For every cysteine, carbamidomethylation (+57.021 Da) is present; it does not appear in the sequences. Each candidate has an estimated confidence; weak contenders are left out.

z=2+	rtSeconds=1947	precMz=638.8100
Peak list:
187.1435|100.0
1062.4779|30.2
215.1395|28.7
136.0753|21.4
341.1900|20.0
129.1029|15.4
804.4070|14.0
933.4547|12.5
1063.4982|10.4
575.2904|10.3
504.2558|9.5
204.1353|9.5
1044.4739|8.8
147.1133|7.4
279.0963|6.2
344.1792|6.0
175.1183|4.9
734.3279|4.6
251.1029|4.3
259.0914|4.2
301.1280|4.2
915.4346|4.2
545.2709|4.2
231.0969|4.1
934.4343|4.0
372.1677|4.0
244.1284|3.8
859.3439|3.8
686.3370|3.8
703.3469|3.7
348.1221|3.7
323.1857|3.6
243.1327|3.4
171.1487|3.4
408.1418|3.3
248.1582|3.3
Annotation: 147.1133 (y1) | 204.1353 (y2) | 341.1900 (y3) | 504.2558 (y4) | 575.2904 (y5) | 703.3469 (y6) | 804.4070 (y7) | 933.4547 (y8) | 1062.4779 (y9) | 215.1395 (b2) | 344.1792 (b3) | 129.1029 (y1-H2O) | 686.3370 (y6-NH3) | 915.4346 (y8-H2O) | 1044.4739 (y9-H2O) | 187.1435 (a2) | 231.0969 (internal ET) | 243.1327 (internal LE) | 259.0914 (internal EE) | 301.1280 (internal YH) | 372.1677 (internal AYH) | 136.0753 (imm. Y)
Candidate sequences:
#1 TLEETQAYHGK 99%
Elemental formula: C55H85N15O20; Calculated monoisotopic mass: 1275.6095 Da; Error: -3.2 ppm; Bond coverage: 9 of 10; Protein: Myomesin-1 (Myom1, A0A8I6GBP8)

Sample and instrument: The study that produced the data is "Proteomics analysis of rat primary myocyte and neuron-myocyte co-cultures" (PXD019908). Origin (species): Rattus norvegicus. Sample conditions: material: neonatal cardiomyocyte and sympathetic neuron co-culture cells; treatment: co-culture with sympathetic stellate neurons. Enzyme used for proteolysis: trypsin. The instrument used was Q Exactive.